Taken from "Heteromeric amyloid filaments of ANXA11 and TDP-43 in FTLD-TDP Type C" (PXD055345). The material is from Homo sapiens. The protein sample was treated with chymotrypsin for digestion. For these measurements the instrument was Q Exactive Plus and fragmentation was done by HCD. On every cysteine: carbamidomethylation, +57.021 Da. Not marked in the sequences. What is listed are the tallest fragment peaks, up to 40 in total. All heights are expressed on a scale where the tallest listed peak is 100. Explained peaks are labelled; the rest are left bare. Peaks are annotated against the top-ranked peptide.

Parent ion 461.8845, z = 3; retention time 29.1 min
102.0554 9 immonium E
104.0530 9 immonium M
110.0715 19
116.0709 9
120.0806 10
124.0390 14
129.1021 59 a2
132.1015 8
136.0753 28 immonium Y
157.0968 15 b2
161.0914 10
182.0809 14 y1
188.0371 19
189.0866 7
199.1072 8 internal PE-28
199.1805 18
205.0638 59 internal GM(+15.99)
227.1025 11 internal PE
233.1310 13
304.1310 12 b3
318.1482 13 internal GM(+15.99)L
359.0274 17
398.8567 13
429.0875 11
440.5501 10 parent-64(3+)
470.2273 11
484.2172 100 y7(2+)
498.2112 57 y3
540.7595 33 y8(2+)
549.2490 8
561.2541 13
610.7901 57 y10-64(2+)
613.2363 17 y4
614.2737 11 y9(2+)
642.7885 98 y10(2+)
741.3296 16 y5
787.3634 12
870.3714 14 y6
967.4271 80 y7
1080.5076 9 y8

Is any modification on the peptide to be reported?
Yes, the peptide carries oxidation on M3.

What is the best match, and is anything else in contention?
VGM(+15.99)LPEKDCRY
Certainty: 99%
Next best: n/a